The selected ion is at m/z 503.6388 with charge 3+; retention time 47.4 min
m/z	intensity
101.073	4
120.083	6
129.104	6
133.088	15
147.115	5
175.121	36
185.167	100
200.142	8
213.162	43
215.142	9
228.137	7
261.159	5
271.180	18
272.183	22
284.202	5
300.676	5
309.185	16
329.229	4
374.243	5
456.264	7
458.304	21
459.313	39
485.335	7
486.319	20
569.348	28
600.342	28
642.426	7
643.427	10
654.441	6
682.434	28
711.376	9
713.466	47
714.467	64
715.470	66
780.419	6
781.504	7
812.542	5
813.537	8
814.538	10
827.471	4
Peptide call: RLDALIVQPELNK
Assignment confidence: 0.99
Molecular formula: C67H117N19O20; Cleavages seen: 8 of 12
Annotation:
imm Q	101.07
y1-H2O	129.10
y1	147.12
y2	261.16
y5^2+	300.68
y3	374.24
b4	456.26
b5	569.35
y5	600.34
a6	654.44
b6	682.43
y6-NH3	711.38
b7	781.50
y7	827.47

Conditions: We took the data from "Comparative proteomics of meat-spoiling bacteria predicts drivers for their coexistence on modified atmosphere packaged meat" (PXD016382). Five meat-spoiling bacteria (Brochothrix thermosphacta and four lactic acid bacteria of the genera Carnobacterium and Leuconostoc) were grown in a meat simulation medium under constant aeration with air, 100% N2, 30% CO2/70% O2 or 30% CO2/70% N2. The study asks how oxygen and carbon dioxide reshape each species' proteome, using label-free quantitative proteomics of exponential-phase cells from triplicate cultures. Sample details: material: bacterial cells; medium: meat simulation medium; time: exponential growth phase. The digest was prepared with trypsin. Acquisition: HCD on Q Exactive HF-X.